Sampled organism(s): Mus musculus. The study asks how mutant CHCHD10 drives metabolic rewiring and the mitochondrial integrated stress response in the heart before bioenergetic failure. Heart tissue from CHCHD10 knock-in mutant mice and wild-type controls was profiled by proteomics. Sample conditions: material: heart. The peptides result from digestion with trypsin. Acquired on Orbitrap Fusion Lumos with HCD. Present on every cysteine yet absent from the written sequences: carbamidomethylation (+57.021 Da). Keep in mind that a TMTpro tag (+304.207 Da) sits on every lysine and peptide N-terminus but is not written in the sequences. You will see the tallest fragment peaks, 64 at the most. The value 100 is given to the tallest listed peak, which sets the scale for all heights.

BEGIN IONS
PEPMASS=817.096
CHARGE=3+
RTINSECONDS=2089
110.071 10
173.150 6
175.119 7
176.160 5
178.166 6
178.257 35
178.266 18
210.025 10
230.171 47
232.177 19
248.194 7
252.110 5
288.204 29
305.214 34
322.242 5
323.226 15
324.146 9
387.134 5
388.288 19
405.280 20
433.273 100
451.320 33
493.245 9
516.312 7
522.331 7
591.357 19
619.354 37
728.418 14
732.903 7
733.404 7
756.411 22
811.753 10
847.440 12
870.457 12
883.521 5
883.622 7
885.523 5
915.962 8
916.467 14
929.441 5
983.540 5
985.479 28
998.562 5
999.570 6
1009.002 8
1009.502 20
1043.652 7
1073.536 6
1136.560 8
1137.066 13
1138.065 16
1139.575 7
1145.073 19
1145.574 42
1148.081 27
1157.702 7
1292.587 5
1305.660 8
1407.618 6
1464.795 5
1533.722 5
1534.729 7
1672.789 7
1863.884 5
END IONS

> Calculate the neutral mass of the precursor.
By the relation M = (m/z − 1.00728) × 3, M is 2448.266 Da.

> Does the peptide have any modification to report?
None.

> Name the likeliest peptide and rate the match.
#1 QWHNDCFNCKK, 0.99

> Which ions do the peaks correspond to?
[(433.27, "b1"), (619.35, "b2"), (305.21, "cleaved tag"), (451.32, "y1"), (985.48, "b5"), (756.41, "b3"), (405.28, "a1"), (591.36, "a2"), (916.47, "y9 2+ iso1"), (728.42, "a3"), (870.46, "b4"), (847.44, "y8 2+"), (110.07, "Imm-H"), (324.15, "int. WH"), (493.25, "b5 2+"), (915.96, "y9 2+"), (1009.00, "y10 2+"), (1157.70, "y4"), (883.62, "y2"), (1043.65, "y3"), (733.40, "y6 2+ iso1"), (522.33, "y3 2+"), (732.90, "y6 2+"), (252.11, "int. HN"), (1464.80, "y6"), (1292.59, "b7")]

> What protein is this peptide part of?
Four and a half LIM domains protein 2 (Fhl2, O70433), residues 243 to 253.

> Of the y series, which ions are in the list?
y1, y2, y3, y4, y6, y8, y9 and y10.